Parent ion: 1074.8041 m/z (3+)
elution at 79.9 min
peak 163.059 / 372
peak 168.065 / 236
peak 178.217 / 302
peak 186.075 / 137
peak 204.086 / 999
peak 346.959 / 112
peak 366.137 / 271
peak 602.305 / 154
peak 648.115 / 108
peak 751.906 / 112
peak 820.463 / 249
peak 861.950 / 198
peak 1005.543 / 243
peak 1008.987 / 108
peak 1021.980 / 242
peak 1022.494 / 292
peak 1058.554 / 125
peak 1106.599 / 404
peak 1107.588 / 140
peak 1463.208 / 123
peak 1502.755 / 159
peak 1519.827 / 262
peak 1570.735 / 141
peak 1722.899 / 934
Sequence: SIN(HexNAc2Hex8)VTGQGFSLIQR (confidence 0.90)
Mods: an N-glycan of composition HexNAc2Hex8 on N3 | Molecular formula: C130H216N22O71 | Calculated mass: 3221.3968 Da | Mass error: -2.0 ppm | Protein: Plexin-B2 (PLXNB2, O15031) | Residues: 1000-1013 | Organism: Homo sapiens
Peak identities: HexNAc-2H2O oxonium at 168.07, HexNAc-H2O oxonium at 186.08, HexNAc oxonium at 204.09, HexHexNAc oxonium at 366.14, y7 at 820.46, Y1++ at 861.95, y9 at 1005.54, y10 at 1106.60, Y0 at 1519.83, Y1 at 1722.90

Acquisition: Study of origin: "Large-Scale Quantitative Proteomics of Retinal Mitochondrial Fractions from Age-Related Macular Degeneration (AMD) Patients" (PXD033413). Biological source: Homo sapiens. Sample conditions: material: retinal pigment epithelium, organelle-enriched fraction; clinical group: early AMD (Minnesota Grading System stage 2). The peptides result from digestion with trypsin. Run on Orbitrap Fusion Lumos.